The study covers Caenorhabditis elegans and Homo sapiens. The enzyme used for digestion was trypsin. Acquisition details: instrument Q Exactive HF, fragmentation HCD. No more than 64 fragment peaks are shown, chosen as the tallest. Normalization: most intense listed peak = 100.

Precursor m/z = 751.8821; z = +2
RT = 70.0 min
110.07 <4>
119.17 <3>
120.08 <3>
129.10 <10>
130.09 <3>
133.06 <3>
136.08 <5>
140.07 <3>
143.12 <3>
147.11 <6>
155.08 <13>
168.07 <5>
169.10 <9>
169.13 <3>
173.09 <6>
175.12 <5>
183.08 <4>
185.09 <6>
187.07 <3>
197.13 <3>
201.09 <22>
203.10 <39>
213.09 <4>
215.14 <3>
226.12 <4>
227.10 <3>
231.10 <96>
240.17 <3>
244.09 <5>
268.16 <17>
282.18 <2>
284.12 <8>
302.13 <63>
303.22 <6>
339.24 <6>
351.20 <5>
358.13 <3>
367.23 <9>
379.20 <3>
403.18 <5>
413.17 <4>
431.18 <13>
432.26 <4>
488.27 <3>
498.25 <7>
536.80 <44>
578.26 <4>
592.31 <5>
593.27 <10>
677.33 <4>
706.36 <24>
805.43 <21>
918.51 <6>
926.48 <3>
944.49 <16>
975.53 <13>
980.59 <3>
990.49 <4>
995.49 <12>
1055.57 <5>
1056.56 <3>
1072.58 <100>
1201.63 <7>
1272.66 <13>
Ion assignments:
- y1, 147.11
- y4, 593.27
- y5, 706.36
- y6, 805.43
- y7, 918.51
- y8, 975.53
- y8++, 488.27
- y9, 1072.58
- y9++, 536.80
- y10, 1201.63
- y11, 1272.66
- b2, 231.10
- b3, 302.13
- b4, 431.18
- y1-H2O, 129.10
- y1-NH3, 130.09
- y9-NH3, 1055.57
- y10-H2O++, 592.31
- b2-H2O, 213.09
- b3-H2O, 284.12
- b4-H2O, 413.17
- a2, 203.10
- int(PG), 155.08
- int(EA-CO), 173.09
- int(EA-H2O), 183.08
- int(EA), 201.09
- int(EP), 227.10
- int(PGL), 268.16
- int(PGLV), 367.23
Best match: TEAEPGLVIC[Carbamidomethyl]ER[Deamidated]K (60%); or something unlisted (40%)
Precursor neutral mass: 1501.750 Da